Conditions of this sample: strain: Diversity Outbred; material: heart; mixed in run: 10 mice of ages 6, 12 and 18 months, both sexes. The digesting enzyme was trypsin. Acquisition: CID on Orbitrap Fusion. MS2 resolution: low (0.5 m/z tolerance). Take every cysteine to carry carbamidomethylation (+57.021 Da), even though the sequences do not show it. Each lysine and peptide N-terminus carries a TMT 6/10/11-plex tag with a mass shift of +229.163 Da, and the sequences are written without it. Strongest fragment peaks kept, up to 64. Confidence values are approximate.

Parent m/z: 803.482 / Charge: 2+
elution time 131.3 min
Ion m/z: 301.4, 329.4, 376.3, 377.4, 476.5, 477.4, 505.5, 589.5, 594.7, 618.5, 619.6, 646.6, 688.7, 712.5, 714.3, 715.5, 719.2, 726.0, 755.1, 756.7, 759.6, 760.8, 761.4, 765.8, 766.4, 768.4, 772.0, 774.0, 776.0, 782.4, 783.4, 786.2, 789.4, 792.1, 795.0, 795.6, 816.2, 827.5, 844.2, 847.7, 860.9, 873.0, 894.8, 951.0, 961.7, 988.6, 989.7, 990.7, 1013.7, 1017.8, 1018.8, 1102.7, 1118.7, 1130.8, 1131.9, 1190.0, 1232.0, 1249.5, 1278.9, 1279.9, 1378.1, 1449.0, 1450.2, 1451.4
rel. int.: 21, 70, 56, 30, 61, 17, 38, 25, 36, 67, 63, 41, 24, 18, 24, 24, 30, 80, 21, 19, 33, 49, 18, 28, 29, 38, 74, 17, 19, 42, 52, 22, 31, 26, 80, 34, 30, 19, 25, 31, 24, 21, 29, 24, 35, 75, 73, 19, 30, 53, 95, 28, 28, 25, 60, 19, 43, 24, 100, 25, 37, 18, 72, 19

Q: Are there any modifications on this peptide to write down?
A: Nope.

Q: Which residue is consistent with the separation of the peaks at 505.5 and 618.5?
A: The distance between the peaks is 113.0, which fits the residue mass of leucine or isoleucine (L/I), 113.1.

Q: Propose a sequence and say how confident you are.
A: VFIGINDLEK (high)

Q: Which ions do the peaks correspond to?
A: y1 (376.3); y2 (505.5); y3 (618.5); y5 (847.7); y7 (1017.8); y8 (1130.8); b1 (329.4); b2 (476.5); b3 (589.5); b4 (646.6); b5 (759.6); b7 (988.6); y4-H2O (715.5); a1 (301.4); b2 isotope (477.4)

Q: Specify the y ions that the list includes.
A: y1, y2, y3, y5, y7 and y8.

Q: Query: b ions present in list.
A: b1, b2, b3, b4, b5 and b7.

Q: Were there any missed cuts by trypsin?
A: Missed sites: 0.